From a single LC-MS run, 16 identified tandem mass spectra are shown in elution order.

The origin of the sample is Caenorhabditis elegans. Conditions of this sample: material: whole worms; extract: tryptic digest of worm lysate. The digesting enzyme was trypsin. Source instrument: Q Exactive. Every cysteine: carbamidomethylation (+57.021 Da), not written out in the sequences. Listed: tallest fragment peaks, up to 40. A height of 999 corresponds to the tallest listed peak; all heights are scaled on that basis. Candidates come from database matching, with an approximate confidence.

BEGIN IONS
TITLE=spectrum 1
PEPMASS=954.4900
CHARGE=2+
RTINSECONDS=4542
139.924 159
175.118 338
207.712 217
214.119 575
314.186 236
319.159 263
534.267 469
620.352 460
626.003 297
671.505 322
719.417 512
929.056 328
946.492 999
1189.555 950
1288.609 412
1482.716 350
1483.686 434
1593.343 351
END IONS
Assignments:
y1	175.118
y4	534.267
y11	1189.555
y12	1288.609
y14	1482.716
b2	214.119
b6	620.352
b7	719.417
Best hit: VNVLGHVQQGGSPTPFDR (prob. 90%)

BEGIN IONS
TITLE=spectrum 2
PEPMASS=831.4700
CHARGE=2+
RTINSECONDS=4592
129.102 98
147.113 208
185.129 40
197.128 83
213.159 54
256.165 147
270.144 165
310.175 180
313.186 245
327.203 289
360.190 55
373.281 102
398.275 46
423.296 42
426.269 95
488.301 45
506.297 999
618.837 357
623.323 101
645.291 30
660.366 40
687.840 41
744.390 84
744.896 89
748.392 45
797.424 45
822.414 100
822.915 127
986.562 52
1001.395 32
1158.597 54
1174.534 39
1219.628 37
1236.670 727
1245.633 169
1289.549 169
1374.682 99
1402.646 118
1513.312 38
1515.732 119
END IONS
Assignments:
y1	147.113
y7	660.366
y8	797.424
y12	1236.670
y12^2	618.837
b2	185.129
b3	256.165
b4	327.203
b5	426.269
y1-H2O	129.102
a5	398.275
int(AAAV)	313.186
Best hit: IAAAVPTIQHALSNGAK (prob. 90%)
Further peaks fit a co-eluting peptide: SSIESGDNIRDDLLK [z=2] - y3 373.281, y8 986.562, b11 1174.534, y11 1245.633, b12 1289.549, y12 1374.682, b13 1402.646, b14 1515.732

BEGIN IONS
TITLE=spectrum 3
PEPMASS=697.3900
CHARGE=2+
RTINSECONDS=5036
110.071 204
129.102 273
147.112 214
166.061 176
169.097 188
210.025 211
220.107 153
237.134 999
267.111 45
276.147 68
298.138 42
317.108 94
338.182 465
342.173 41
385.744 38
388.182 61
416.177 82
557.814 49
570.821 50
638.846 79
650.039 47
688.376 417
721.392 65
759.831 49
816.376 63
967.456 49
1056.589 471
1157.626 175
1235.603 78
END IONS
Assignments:
y1	147.112
y10	1056.589
y11	1157.626
b2	237.134
b3	338.182
y1-H2O	129.102
y12-H2O^2	638.846
p-H2O^2	688.376
int(PA)	169.097
int(PAE)	298.138
H immonium	110.071
Best hit: VHTPAEAIDLISK (prob. 90%)

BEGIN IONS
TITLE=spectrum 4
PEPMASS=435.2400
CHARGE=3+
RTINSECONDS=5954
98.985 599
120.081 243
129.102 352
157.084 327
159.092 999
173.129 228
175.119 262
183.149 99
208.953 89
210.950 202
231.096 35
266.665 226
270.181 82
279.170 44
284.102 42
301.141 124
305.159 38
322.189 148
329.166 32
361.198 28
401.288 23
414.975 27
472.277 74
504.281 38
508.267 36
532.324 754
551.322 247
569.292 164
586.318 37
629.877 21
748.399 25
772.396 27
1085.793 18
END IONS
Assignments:
y1	175.119
y2	322.189
y4	532.324
y4^2	266.665
b4	472.277
b5	586.318
b6	772.396
y2-NH3	305.159
b5-NH3	569.292
int(TE)	231.096
F immonium	120.081
W immonium	159.092
Best hit: KTEINWPIFR (prob. 90%)

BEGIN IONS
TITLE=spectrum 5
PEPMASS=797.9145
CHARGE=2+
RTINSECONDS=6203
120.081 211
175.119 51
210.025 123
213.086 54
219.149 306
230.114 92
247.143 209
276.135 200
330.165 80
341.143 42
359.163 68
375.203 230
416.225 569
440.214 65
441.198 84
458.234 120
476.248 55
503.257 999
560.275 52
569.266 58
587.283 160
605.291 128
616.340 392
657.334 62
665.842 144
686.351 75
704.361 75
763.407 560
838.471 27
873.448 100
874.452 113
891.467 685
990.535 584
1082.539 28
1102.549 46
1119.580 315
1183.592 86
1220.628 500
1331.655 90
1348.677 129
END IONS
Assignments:
y1	175.119
y4	416.225
y5	503.257
y6	616.340
y7	763.407
y8	891.467
y9	990.535
y10	1119.580
y11	1220.628
y12	1348.677
b2	247.143
b3	375.203
b4	476.248
b5	605.291
b6	704.361
y8-H2O	873.448
y10-NH3	1102.549
y12-NH3	1331.655
y12-H2O^2	665.842
b5-H2O	587.283
b6-H2O	686.351
a2	219.149
int(QT)	230.114
int(FQ)	276.135
int(TEV)	330.165
F immonium	120.081
Best hit: VFQTEVQFISPSGR (prob. 99%)

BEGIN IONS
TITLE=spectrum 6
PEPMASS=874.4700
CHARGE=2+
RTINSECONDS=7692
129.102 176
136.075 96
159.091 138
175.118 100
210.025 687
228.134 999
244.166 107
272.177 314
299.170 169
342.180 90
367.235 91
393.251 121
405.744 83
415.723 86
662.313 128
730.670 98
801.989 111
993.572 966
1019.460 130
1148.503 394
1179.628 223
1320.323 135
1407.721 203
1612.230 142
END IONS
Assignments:
y3	393.251
y9	993.572
y11	1179.628
y13	1407.721
b2	228.134
y1-H2O	129.102
Best hit: VQINNGEPFSGVIFVK (prob. 90%)

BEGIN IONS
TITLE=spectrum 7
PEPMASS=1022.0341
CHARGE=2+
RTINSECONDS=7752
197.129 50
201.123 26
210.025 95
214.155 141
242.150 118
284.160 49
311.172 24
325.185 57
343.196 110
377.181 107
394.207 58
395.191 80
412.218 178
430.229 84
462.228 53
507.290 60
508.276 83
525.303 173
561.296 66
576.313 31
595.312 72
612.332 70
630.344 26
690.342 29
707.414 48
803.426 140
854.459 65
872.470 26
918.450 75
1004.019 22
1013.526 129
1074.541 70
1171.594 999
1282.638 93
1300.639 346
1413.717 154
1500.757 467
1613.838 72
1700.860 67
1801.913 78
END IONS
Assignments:
y4	462.228
y5	561.296
y6	690.342
y7	803.426
y8	918.450
y10	1074.541
y11	1171.594
y12	1300.639
y13	1413.717
y14	1500.757
y15	1613.838
y16	1700.860
y17	1801.913
b2	242.150
b3	343.196
b4	430.229
b6	630.344
b8	872.470
y12-H2O	1282.638
b3-H2O	325.185
b4-H2O	412.218
b5-H2O	525.303
b6-H2O	612.332
b8-H2O	854.459
a2	214.155
p-NH3^2	1013.526
int(SI)	201.123
Best hit: QITSISIEPGVDIEVTRAD (prob. 99%)

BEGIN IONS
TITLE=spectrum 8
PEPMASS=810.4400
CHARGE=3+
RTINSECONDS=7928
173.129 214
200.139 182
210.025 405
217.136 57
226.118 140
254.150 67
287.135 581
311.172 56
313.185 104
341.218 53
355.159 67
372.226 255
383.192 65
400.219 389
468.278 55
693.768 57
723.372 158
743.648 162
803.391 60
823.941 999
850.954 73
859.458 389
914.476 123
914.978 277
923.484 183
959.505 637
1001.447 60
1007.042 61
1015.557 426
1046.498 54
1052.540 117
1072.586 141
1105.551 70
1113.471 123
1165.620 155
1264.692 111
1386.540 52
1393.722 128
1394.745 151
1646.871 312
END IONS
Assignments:
y6	723.372
y9	1052.540
y12	1393.722
y15	1646.871
y15^2	823.941
y16^2	859.458
y17^2	923.484
y19^2	1015.557
b3	287.135
b4	400.219
b12	1165.620
b13	1264.692
y16-NH3^2	850.954
y17-H2O^2	914.476
y17-NH3^2	914.978
y19-NH3^2	1007.042
b4-NH3	383.192
a4	372.226
int(APG)	226.118
int(PGV)	254.150
int(IAQ)	313.185
int(NII)	341.218
Best hit: TANIIAQAPGVEVLTLDRESFGK (prob. 90%)

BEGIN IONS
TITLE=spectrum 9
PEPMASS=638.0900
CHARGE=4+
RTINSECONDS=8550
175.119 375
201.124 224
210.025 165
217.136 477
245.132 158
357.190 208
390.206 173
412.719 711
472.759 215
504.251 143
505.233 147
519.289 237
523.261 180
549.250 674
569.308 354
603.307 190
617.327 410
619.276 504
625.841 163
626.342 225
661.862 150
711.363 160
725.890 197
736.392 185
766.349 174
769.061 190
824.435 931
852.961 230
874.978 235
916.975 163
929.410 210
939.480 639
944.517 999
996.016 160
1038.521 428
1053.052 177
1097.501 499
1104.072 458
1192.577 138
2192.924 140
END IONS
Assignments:
y1	175.119
y4	569.308
y5	626.342
y7	824.435
y7^2	412.719
y8	939.480
y9	1038.521
y11^2	625.841
y13^2	725.890
y17^2	916.975
y20^3	711.363
b6	603.307
y11-NH3^2	617.327
Best hit: FAVVDAIEGPVEAIVVDPTGKEHR with an M+1 precursor (prob. 90%)

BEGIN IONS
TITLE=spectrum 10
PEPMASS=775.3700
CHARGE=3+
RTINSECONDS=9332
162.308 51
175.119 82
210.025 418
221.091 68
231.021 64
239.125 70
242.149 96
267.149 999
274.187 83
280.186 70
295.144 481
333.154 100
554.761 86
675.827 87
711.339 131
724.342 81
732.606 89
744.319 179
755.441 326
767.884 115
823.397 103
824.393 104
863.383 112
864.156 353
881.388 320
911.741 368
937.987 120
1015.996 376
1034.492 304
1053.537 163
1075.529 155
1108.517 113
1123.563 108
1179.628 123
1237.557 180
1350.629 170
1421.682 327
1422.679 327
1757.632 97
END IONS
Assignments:
y6	744.319
y7	881.388
y9	1108.517
y9^2	554.761
y10	1237.557
y11	1350.629
y11^2	675.827
y12	1421.682
y12^2	711.339
y13^2	767.884
b2	295.144
y7-H2O	863.383
y14-NH3^2	823.397
a2	267.149
int(YG)	221.091
int(QI)	242.149
y12+i	1422.679
Best hit: FFYGFQIAIENIHSEMYSK (prob. 90%)

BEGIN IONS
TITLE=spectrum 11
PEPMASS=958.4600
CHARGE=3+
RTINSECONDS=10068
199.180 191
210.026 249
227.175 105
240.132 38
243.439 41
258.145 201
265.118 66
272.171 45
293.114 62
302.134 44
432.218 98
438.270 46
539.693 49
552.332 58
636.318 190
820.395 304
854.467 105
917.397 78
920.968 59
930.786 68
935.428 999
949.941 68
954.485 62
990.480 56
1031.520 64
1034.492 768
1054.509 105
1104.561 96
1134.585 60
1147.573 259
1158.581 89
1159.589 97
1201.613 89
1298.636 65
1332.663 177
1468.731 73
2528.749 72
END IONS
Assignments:
y3	432.218
y7	820.395
y8	935.428
y9	1034.492
y10	1147.573
b3	258.145
b10	1054.509
y8-H2O	917.397
b3-H2O	240.132
Best hit: SVAYNTGFLTTGVDNWLVDGTMVQER (prob. 90%)

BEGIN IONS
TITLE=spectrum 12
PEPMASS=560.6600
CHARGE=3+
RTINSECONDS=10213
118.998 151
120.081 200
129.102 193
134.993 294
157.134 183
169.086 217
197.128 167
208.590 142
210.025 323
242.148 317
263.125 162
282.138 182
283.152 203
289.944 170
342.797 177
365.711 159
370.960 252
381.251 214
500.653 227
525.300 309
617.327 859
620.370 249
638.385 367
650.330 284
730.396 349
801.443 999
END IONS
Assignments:
y6	617.327
y7	730.396
y7^2	365.711
y8	801.443
b6	525.300
b7	638.385
y1-H2O	129.102
b7-H2O	620.370
int(PV)	197.128
int(LQ)	242.148
int(PVAL)	381.251
Best hit: IGSPVALLQALEAQAAK (prob. 90%)

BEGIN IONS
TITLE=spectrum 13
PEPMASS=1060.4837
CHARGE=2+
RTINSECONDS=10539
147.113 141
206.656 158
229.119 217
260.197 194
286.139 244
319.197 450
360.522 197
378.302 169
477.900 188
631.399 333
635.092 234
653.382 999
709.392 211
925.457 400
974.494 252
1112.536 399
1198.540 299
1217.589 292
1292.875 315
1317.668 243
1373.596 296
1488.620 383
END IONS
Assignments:
y1	147.113
y2	260.197
y6	709.392
y8	925.457
b2	229.119
b3	286.139
Best hit: LDGAQFDDFWSEFSTNIK (prob. 90%)

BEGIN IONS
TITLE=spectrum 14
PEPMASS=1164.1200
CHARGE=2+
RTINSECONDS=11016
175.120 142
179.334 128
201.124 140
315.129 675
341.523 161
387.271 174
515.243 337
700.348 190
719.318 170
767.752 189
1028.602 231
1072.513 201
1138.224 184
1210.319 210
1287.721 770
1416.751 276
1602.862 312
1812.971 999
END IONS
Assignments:
y1	175.120
y3	387.271
y9	1028.602
y12	1287.721
y13	1416.751
y14	1602.862
y16	1812.971
b3	315.129
b5	515.243
int(VT)	201.124
Best hit: DAQVTPIWEGTTNVLSLDVLR (prob. 90%)

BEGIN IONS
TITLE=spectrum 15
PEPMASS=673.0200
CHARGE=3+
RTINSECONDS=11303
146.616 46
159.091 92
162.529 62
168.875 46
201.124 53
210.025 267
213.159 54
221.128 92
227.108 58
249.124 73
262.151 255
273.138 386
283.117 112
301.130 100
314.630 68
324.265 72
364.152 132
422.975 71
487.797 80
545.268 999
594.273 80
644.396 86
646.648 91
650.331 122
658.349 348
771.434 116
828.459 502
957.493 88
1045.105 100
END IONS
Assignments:
y2	262.151
y5	545.268
y5^2	273.138
y6	658.349
y7	771.434
y8	828.459
y9	957.493
b2	249.124
b3	364.152
a2	221.128
int(WN)	301.130
W immonium	159.091
Best hit: TFDIGIWNLEGILPGESR (prob. 90%)

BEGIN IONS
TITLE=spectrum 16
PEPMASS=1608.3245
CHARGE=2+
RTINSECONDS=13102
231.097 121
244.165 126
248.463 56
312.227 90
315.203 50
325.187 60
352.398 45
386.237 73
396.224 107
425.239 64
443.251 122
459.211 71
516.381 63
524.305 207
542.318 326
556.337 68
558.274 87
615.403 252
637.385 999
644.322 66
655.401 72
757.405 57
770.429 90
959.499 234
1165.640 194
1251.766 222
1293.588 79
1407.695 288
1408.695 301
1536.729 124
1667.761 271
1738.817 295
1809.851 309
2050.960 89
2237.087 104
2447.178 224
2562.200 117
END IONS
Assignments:
y2	244.165
y3	315.203
y4	386.237
y6	644.322
y7	757.405
y9	959.499
y13	1407.695
y14	1536.729
y15	1667.761
y16	1738.817
y17	1809.851
b3	312.227
b5	542.318
b6	655.401
b7	770.429
b11	1165.640
b5-H2O	524.305
b6-H2O	637.385
int(TE)	231.097
int(PIN)	325.187
int(PINA)	396.224
int(IVTE)	443.251
y13+i	1408.695
Best hit: VIVTEIDPINALQAAMEGYEVTTLEEAAPK (prob. 99%)